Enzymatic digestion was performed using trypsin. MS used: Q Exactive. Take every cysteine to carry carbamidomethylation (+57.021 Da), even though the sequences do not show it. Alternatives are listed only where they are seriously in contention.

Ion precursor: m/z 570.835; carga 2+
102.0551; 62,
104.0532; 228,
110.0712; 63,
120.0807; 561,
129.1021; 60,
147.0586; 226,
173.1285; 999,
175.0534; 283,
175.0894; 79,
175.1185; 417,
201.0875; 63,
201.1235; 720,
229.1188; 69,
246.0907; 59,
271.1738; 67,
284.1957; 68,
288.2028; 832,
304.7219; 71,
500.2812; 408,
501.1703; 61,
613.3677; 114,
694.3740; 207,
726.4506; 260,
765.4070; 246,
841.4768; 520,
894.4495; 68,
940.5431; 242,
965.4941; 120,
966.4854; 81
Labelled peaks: 173.1285: a2+, 175.1185: y1+, 201.1235: b2+, 229.1188: internal DL, 271.1738: y2-NH3+, 288.2028: y2+, 500.2812: y4+, 613.3677: y5+, 726.4506: y6+, 841.4768: y7+, 940.5431: y8+
Shortlist:
- SLVDLLPDIR (prob. 99%)
Modifications: none | Molecular formula: C51H89N13O16 | Monoisotopic mass: 1139.6550 Da | Matched intensity: 64% | Cleavages seen: 7 of 9 | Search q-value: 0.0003 | Measured neutral mass: 1139.655 Da